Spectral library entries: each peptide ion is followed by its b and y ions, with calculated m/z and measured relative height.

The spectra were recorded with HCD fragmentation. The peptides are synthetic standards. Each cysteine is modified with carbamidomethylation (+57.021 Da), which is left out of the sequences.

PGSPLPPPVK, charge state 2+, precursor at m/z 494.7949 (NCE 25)
<peaks>
	(147.113,11) [y1]
	(155.081,25) [b2]
	(242.114,65) [b3]
	(246.181,2) [y2]
	(269.173,3) [y5^2+]
	(325.715,1) [y6^2+]
	(339.166,4) [b4]
	(343.234,7) [y3]
	(374.242,27) [y7^2+]
	(417.758,21) [y8^2+]
	(440.287,14) [y4]
	(452.250,24) [b5]
	(537.340,100) [y5]
	(549.303,6) [b6]
	(646.356,3) [b7]
	(650.424,10) [y6]
	(747.476,75) [y7]
	(834.508,24) [y8]
	(842.477,8) [b9]
	(891.530,40) [y9]
</peaks>

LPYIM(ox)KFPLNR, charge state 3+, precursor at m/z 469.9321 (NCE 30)
<peaks>
	(175.119,11) [y1]
	(211.144,19) [b2]
	(250.153,22) [y4^2+]
	(323.687,9) [y5^2+]
	(374.207,10) [b3]
	(387.735,3) [y6^2+]
	(402.246,6) [y3]
	(455.249,7) [b7^2+]
	(461.252,17) [y7^2+]
	(499.299,100) [y4]
	(517.794,20) [y8^2+]
	(599.326,41) [y9^2+]
	(634.327,4) [b5]
	(646.367,20) [y5]
	(647.852,72) [y10^2+]
	(762.422,4) [b6]
	(774.462,9) [y6]
	(921.497,4) [y7]
	(1034.582,2) [y8]
</peaks>

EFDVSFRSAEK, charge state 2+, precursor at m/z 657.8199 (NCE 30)
<peaks>
	(147.113,26) [y1]
	(276.155,9) [y2]
	(277.118,10) [b2]
	(347.193,1) [y3]
	(392.145,28) [b3]
	(412.717,5) [y7^2+]
	(434.225,7) [y4]
	(462.251,35) [y8^2+]
	(491.214,2) [b4]
	(519.764,24) [y9^2+]
	(590.326,10) [y5]
	(593.299,32) [y10^2+]
	(737.394,18) [y6]
	(824.426,100) [y7]
	(881.415,4) [b7]
	(923.495,35) [y8]
	(1038.521,69) [y9]
	(1168.527,25) [b10]
	(1185.590,4) [y10]
</peaks>

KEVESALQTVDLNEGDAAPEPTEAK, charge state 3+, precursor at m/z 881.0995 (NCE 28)
<peaks>
	(147.113,2) [y1]
	(218.150,7) [y2]
	(258.145,2) [b2]
	(347.193,3) [y3]
	(357.213,4) [b3]
	(379.208,1) [b7^2+]
	(386.198,17) [y7^2+]
	(421.716,2) [y8^2+]
	(443.237,2) [b8^2+]
	(448.240,2) [y4]
	(486.256,7) [b4]
	(493.761,6) [b9^2+]
	(543.295,3) [b10^2+]
	(545.293,44) [y5]
	(573.288,4) [b5]
	(600.809,8) [b11^2+]
	(644.325,11) [b6]
	(657.351,3) [b12^2+]
	(674.336,3) [y6]
	(714.372,3) [b13^2+]
	(721.344,1) [y14^2+]
	(757.409,18) [b7]
	(771.388,100) [y7]
	(778.894,13) [b14^2+]
	(842.425,31) [y8]
	(864.918,4) [b16^2+]
	(885.468,18) [b8]
	(900.437,2) [b17^2+]
	(913.463,18) [y9]
	(986.515,9) [b9]
	(1028.490,10) [y10]
	(1085.511,33) [y11]
	(1200.611,16) [b11]
	(1214.554,9) [y12]
	(1313.695,7) [b12]
	(1328.596,10) [y13]
	(1427.738,3) [b13]
	(1556.708,5) [y15]
	(1870.903,1) [b18]
</peaks>

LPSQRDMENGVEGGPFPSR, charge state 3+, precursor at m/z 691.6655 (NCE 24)
<peaks>
	(175.119,8) [y1]
	(211.144,54) [b2]
	(302.166,17) [y5^2+]
	(330.677,8) [y6^2+]
	(359.204,39) [y3]
	(423.709,9) [y8^2+]
	(536.248,6) [b9^2+]
	(558.775,4) [y11^2+]
	(564.759,31) [b10^2+]
	(603.325,47) [y5]
	(614.293,24) [b11^2+]
	(660.346,28) [y6]
	(678.814,13) [b12^2+]
	(717.368,92) [y7]
	(735.836,6) [b14^2+]
	(828.403,5) [b7]
	(846.410,100) [y8]
	(957.446,5) [b8]
	(1002.500,8) [y10]
	(1071.489,4) [b9]
	(1128.510,5) [b10]
	(1227.579,9) [b11]
</peaks>

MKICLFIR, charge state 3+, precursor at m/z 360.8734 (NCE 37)
<peaks>
	(175.119,100) [y1]
	(260.143,8) [b2]
	(288.203,79) [y2]
	(373.227,9) [b3]
	(435.271,88) [y3]
	(533.257,3) [b4]
	(548.355,16) [y4]
	(708.386,39) [y5]
	(821.470,20) [y6]
</peaks>